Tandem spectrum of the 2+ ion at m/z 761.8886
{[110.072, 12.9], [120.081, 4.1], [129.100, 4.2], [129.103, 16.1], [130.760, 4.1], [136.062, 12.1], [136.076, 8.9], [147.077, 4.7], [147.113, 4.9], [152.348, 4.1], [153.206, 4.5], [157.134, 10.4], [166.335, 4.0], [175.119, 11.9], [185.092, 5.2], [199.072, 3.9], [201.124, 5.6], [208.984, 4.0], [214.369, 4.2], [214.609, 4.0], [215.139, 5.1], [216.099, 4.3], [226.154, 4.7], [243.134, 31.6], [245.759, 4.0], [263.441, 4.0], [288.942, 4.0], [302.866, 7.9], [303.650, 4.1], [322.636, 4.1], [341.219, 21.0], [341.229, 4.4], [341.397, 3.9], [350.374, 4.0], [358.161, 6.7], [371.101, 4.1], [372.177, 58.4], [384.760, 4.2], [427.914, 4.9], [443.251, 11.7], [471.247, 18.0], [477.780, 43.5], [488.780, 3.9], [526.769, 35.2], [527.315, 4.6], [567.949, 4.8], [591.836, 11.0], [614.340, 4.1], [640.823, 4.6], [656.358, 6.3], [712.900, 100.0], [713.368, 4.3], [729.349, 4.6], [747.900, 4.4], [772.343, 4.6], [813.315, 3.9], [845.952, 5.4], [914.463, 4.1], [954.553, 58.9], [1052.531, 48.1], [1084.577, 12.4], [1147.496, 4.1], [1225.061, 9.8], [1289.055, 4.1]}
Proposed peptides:
1. IEEVPPRPPS[Phospho]PPK (confidence 0.99)
Modifications: phosphorylation on S10; Calculated mass: 1521.7592 Da; Error: +2.2 ppm; Bonds covered: 5 of 12; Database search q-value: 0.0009; Protein match: Solute carrier family 15 member 2 (SLC15A2, Q16348); Taxon: Homo sapiens; Order taken from the database: I1-E2, P5-S10
Peak assignments:
- y1-H2O, 129.103
- y1, 147.113
- a2, 215.139
- y2-H2O, 226.154
- b2, 243.134
- y3, 341.219
- int EEV, 358.161
- b3, 372.177
- a4, 443.251
- b4, 471.247
- y9-H3PO4 2+, 477.780
- y9 2+, 526.769
- y10-H3PO4 2+, 527.315
- y11-H3PO4 2+, 591.836
- y11 2+, 640.823
- y12-H3PO4 2+, 656.358
- prec-H3PO4 2+, 712.900
- y9-H3PO4, 954.553
- y9, 1052.531
- b10-H3PO4, 1084.577

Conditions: Taxon: Homo sapiens. Sample details: material: brain tissue, entorhinal cortex; clinical group: Alzheimer's disease (Braak stage III-IV); extract: Fe(III)-IMAC phosphopeptide enrichment. Digestion enzyme: trypsin. Instrument and fragmentation method: Q Exactive HF, HCD.